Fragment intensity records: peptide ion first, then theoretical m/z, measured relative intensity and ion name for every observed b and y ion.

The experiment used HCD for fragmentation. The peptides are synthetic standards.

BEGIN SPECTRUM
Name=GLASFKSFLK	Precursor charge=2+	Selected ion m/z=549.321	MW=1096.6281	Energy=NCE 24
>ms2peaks
147.113, 30 [y1]
171.113, 38 [b2]
242.150, 21 [b3]
260.197, 8 [y2]
329.182, 7 [b4]
428.750, 25 [y7²⁺]
464.269, 100 [y8²⁺]
476.269, 3 [b9²⁺]
494.297, 11 [y4]
520.811, 13 [y9²⁺]
622.392, 18 [y5]
769.461, 23 [y6]
838.446, 18 [b8]
856.493, 54 [y7]
927.530, 70 [y8]
951.530, 40 [b9]
END SPECTRUM

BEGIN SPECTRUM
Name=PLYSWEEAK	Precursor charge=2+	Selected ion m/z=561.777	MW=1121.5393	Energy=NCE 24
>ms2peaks
147.113, 3 [y1]
211.144, 46 [b2]
218.150, 11 [y2]
347.193, 3 [y3]
374.207, 10 [b3]
456.709, 2 [y7²⁺]
461.239, 3 [b4]
476.235, 3 [y4]
513.251, 1 [y8²⁺]
647.319, 1 [b5]
662.314, 7 [y5]
749.346, 28 [y6]
776.361, 2 [b6]
905.404, 6 [b7]
912.410, 100 [y7]
976.441, 1 [b8]
1025.494, 22 [y8]
END SPECTRUM

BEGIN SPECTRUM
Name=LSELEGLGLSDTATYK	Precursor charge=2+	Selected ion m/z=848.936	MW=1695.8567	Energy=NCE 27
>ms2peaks
147.113, 8 [y1]
201.123, 15 [b2]
310.176, 9 [y2]
330.166, 44 [b3]
411.224, 10 [y3]
443.250, 14 [b4]
482.261, 7 [y4]
572.293, 13 [b5]
583.309, 13 [y5]
629.314, 14 [b6]
684.356, 4 [y13²⁺]
698.336, 11 [y6]
742.398, 11 [b7]
785.368, 36 [y7]
792.394, 4 [y15²⁺]
799.420, 8 [b8]
898.452, 20 [y8]
955.473, 100 [y9]
1068.557, 18 [y10]
1125.579, 67 [y11]
1254.621, 35 [y12]
1367.705, 6 [y13]
1583.780, 3 [y15]
END SPECTRUM

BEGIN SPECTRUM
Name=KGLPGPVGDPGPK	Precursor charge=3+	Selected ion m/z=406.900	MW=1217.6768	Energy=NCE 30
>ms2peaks
147.113, 12 [y1]
186.124, 2 [b2]
198.634, 1 [b4²⁺]
199.624, 1 [y4²⁺]
244.166, 12 [y2]
275.671, 1 [b6²⁺]
299.208, 9 [b3]
301.187, 8 [y3]
383.708, 4 [y8²⁺]
398.240, 100 [y4]
453.282, 95 [b5]
513.267, 1 [y5]
550.335, 2 [b6]
570.288, 26 [y6]
669.357, 16 [y7]
766.409, 2 [y8]
END SPECTRUM

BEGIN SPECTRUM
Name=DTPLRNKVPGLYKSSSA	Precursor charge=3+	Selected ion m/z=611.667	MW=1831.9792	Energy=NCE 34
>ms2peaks
177.087, 12 [y2]
217.082, 27 [b2]
264.119, 2 [y3]
292.164, 27 [b5²⁺]
314.135, 1 [b3]
349.185, 1 [b6²⁺]
351.151, 2 [y4]
378.200, 1 [y7²⁺]
413.233, 3 [b7²⁺]
455.237, 100 [y9²⁺]
462.767, 69 [b8²⁺]
479.246, 28 [y5]
504.772, 2 [y10²⁺]
511.293, 2 [b9²⁺]
583.320, 4 [b5]
596.346, 1 [b11²⁺]
642.309, 21 [y6]
697.363, 5 [b6]
703.891, 1 [y13²⁺]
741.925, 1 [b13²⁺]
755.393, 7 [y7]
760.433, 1 [y14²⁺]
785.441, 2 [b14²⁺]
808.960, 9 [y15²⁺]
812.415, 20 [y8]
825.458, 40 [b7]
828.957, 1 [b15²⁺]
909.468, 62 [y9]
924.526, 26 [b8]
1008.536, 1 [y10]
END SPECTRUM

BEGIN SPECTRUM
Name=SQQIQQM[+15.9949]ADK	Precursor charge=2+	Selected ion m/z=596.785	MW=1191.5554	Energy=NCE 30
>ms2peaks
147.113, 22 [y1]
216.098, 100 [b2]
262.140, 19 [y2]
333.177, 15 [y3]
344.156, 61 [b3]
457.241, 12 [b4]
608.271, 34 [y5]
736.329, 71 [y6]
849.413, 80 [y7]
977.472, 84 [y8]
1046.457, 8 [b9]
END SPECTRUM

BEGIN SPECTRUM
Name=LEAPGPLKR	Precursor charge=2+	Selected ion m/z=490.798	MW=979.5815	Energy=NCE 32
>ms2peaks
175.119, 10 [y1]
243.134, 83 [b2]
257.179, 6 [y4²⁺]
285.690, 9 [y5²⁺]
303.214, 2 [y2]
314.171, 13 [b3]
334.216, 94 [y6²⁺]
369.735, 51 [y7²⁺]
411.224, 1 [b4]
416.298, 1 [y3]
434.256, 4 [y8²⁺]
513.351, 12 [y4]
570.372, 26 [y5]
667.425, 100 [y6]
738.462, 46 [y7]
867.505, 11 [y8]
END SPECTRUM

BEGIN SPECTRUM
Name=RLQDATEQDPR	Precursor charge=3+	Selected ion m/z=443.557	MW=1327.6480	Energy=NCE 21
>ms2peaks
136.589, 1 [y2²⁺]
175.119, 2 [y1]
199.629, 1 [b3²⁺]
257.143, 5 [b4²⁺]
258.132, 4 [y4²⁺]
270.192, 4 [b2]
272.172, 100 [y2]
292.661, 6 [b5²⁺]
322.654, 3 [y5²⁺]
343.185, 12 [b6²⁺]
373.177, 5 [y6²⁺]
387.199, 10 [y3]
398.251, 8 [b3]
407.706, 2 [b7²⁺]
408.696, 1 [y7²⁺]
466.209, 1 [y8²⁺]
471.736, 1 [b8²⁺]
513.278, 38 [b4]
515.257, 42 [y4]
529.249, 1 [b9²⁺]
584.315, 42 [b5]
644.300, 27 [y5]
685.363, 20 [b6]
745.348, 17 [y6]
814.405, 8 [b7]
931.412, 1 [y8]
END SPECTRUM

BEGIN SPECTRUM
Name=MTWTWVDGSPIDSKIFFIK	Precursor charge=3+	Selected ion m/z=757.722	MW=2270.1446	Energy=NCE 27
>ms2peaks
147.113, 15 [y1]
233.095, 23 [b2]
260.197, 10 [y2]
407.265, 8 [y3]
419.175, 9 [b3]
520.222, 16 [b4]
554.334, 11 [y4]
604.358, 38 [y10²⁺]
667.418, 13 [y5]
676.385, 22 [y12²⁺]
733.898, 70 [y13²⁺]
783.432, 100 [y14²⁺]
876.472, 87 [y15²⁺]
882.545, 14 [y7]
926.996, 79 [y16²⁺]
997.572, 15 [y8]
1020.035, 31 [y17²⁺]
1070.559, 9 [y18²⁺]
1110.656, 8 [y9]
1207.708, 47 [y10]
1294.741, 8 [y11]
1351.762, 9 [y12]
1466.789, 22 [y13]
END SPECTRUM

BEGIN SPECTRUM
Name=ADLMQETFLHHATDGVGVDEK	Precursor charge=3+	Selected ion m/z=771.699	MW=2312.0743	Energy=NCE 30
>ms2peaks
147.113, 15 [y1]
187.071, 19 [b2]
276.155, 47 [y2]
300.155, 100 [b3]
391.182, 29 [y3]
431.196, 9 [b4]
547.272, 37 [y5]
564.270, 17 [y11²⁺]
632.799, 20 [y12²⁺]
646.341, 2 [y6]
688.297, 4 [b6]
689.341, 15 [y13²⁺]
703.362, 48 [y7]
748.354, 4 [b13²⁺]
762.876, 21 [y14²⁺]
813.400, 53 [y15²⁺]
818.389, 11 [y8]
877.921, 52 [y16²⁺]
919.437, 26 [y9]
941.950, 57 [y17²⁺]
990.474, 43 [y10]
1007.470, 62 [y18²⁺]
1064.012, 9 [y19²⁺]
1127.533, 38 [y11]
1264.592, 14 [y12]
1625.792, 3 [y15]
END SPECTRUM